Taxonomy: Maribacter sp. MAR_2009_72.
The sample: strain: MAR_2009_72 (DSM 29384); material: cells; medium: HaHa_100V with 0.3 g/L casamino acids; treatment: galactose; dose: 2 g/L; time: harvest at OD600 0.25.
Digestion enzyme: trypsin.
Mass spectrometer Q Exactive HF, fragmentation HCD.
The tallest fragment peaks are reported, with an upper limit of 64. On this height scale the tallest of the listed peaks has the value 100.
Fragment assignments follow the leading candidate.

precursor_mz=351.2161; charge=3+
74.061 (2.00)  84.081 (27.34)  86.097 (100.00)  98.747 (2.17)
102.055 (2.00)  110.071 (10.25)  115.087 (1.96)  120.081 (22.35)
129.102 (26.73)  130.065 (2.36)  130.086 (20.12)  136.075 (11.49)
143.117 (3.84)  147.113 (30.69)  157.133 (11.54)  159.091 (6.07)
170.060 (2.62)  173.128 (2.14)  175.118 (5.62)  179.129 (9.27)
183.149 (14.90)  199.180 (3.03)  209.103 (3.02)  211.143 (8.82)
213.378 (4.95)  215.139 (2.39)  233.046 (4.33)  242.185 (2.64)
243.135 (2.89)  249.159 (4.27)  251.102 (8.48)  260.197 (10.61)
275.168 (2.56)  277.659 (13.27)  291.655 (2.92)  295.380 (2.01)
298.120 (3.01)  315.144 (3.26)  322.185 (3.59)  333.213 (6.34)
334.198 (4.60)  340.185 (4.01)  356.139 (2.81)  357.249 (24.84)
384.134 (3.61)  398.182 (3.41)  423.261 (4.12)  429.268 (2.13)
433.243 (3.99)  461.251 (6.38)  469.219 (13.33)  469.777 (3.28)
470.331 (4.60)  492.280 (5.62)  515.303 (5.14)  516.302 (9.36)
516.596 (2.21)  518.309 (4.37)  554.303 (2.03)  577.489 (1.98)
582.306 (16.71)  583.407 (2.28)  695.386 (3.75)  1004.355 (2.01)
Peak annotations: 147.113 y1+, 74.061 y1++, 260.197 y2+, 357.249 y3+, 179.129 y3++, 470.331 y4+, 583.407 y5+, 469.777 y8++, 398.182 b3+, 469.219 b4+, 582.306 b5+, 291.655 b5++, 695.386 b6+, 129.102 y1-H2O+, 130.086 y1-NH3+, 242.185 y2-H2O+, 518.309 b5-CH4SO+, 183.149 LP-CO internal, 209.103 HA internal, 211.143 LP internal, 322.185 HAI internal, 356.139 M[Oxidation]HA internal, 84.081 imm(K-NH3), 86.097 imm(L/I), 110.071 imm(H)
Leading candidate: IM[Oxidation]HAILPLK - 50%; alternatively LM[Oxidation]HALLPIK - 50%
I/L variants: identical fragment masses.
Precursor neutral mass: 1050.626 Da